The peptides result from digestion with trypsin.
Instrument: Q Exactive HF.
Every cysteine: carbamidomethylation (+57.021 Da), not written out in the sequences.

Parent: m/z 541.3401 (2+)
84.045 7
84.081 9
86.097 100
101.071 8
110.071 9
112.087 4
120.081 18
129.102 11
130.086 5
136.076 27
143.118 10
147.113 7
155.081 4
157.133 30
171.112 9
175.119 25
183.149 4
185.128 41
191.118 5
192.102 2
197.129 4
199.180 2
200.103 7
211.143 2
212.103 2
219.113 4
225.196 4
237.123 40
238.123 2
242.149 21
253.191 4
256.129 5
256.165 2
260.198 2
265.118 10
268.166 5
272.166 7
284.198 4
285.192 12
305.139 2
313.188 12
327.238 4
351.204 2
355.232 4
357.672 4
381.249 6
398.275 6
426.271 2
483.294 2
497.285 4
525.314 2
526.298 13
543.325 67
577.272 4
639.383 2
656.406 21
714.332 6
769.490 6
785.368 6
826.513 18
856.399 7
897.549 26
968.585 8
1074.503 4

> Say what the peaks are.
{"86.10": "Imm-L/I", "543.33": "y5", "185.13": "b2", "157.13": "a2", "897.55": "y9", "175.12": "y1", "242.15": "int(AGL)", "656.41": "y6", "826.51": "y8", "526.30": "y5-NH3", "313.19": "b4", "285.19": "a4", "143.12": "int(GL-CO)", "171.11": "int(GL)", "968.59": "y10", "200.10": "int(AAG)", "272.17": "y5++", "381.25": "int(GLLP)", "398.28": "a5", "769.49": "y7", "256.13": "int(PGT)", "268.17": "int(LPG)", "355.23": "int(AGLL)", "284.20": "int(GLL)", "183.15": "int(LP-CO)", "155.08": "int(PG)", "112.09": "Imm-R-NH3", "426.27": "b5", "256.17": "b3", "525.31": "y5-H2O", "639.38": "y6-NH3", "211.14": "int(LP)"}

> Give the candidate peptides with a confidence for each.
LAAGLLPGTLR, 99%

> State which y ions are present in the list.
y1, y5, y6, y7, y8, y9 and y10.

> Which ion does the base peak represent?
Assignment for m/z 86.097: Imm-L/I, i.e. the immonium ion of leucine or isoleucine.